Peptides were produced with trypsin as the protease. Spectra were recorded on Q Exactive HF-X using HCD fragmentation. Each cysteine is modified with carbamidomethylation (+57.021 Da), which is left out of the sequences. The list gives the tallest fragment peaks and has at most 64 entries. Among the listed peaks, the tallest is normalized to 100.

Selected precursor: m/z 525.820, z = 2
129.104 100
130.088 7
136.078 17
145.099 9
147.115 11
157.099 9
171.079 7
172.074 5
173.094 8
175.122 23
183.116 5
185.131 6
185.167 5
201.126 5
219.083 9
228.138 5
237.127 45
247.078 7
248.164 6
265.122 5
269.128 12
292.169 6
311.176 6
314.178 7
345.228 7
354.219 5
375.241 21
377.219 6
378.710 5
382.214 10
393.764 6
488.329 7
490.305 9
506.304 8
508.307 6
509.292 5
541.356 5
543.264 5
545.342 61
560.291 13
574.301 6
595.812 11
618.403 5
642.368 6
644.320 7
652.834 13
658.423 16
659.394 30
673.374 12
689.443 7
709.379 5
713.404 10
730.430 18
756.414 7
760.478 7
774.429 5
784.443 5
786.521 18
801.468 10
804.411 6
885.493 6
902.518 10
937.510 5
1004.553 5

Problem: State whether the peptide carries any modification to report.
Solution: No, nothing to report.

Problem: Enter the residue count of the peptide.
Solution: 9 residues in total.

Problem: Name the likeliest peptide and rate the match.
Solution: TYKIPSLTK - 99%

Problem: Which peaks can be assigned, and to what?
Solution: 129.104 -> y1-H2O; 130.088 -> y1-NH3; 136.078 -> Y immonium; 147.115 -> y1; 237.127 -> a2; 248.164 -> y2; 265.122 -> b2; 393.764 -> y7++; 506.304 -> b4; 545.342 -> y5; 658.423 -> y6; 786.521 -> y7
Probable second peptide in the scan: KYPNGITAANGLTVR, charge 3, m/z 525.63; its peaks: 175.122 -> y1; 292.169 -> b2; 375.241 -> y3; 488.329 -> y4; 560.291 -> b5; 659.394 -> y6; 673.374 -> b6; 730.430 -> y7; 774.429 -> b7; 801.468 -> y8; 902.518 -> y9